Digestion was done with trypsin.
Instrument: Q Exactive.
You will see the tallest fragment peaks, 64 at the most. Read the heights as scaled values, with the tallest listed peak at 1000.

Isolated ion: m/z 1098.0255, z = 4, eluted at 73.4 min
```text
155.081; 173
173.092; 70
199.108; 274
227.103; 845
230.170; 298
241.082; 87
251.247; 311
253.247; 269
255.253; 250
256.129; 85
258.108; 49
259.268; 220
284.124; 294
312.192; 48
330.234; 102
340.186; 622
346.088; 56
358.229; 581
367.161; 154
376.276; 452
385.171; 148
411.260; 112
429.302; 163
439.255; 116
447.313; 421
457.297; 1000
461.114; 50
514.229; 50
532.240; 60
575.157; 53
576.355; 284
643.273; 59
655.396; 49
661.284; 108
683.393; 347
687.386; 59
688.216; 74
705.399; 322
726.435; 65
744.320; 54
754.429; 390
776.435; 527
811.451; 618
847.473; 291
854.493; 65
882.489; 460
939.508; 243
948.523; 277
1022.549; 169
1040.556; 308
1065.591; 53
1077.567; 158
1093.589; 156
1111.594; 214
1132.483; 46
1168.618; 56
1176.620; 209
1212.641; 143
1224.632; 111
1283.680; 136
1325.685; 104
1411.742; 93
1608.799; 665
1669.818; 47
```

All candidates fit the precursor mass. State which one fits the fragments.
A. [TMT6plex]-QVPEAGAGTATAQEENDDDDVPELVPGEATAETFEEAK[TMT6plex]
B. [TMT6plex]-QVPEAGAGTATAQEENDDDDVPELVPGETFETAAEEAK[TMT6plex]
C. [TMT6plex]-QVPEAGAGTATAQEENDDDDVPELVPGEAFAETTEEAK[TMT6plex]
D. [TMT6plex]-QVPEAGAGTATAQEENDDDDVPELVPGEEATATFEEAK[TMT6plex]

It's B: [TMT6plex]-QVPEAGAGTATAQEENDDDDVPELVPGETFETAAEEAK[TMT6plex].

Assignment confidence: firm
Marked peaks: 376.276 y1, 447.313 y2, 576.355 y3, 705.399 y4, 776.435 y5, 847.473 y6, 948.523 y7, 1077.567 y8, 1224.632 y9, 1325.685 y10, 1608.799 y13, 358.229 b1, 457.297 b2, 683.393 b4, 754.429 b5, 811.451 b6, 882.489 b7, 939.508 b8, 1040.556 b9, 1111.594 b10, 1212.641 b11, 1283.680 b12, 1411.742 b13, 1669.818 b15, 687.386 y4-H2O, 1022.549 b9-H2O, 1093.589 b10-H2O, 330.234 a1, 429.302 a2, 655.396 a4, 726.435 a5, 854.493 a7, 155.081 int(PG), 173.092 int(TA), 199.108 int(PE-CO), 227.103 int(PE), 258.108 int(QE), 284.124 int(PGE), 340.186 int(PEL), 346.088 int(DDD), 385.171 int(PGET), 439.255 int(VPEL), 461.114 int(DDDD), 532.240 int(PGETF), 661.284 int(PGETFE), 230.170 whole tag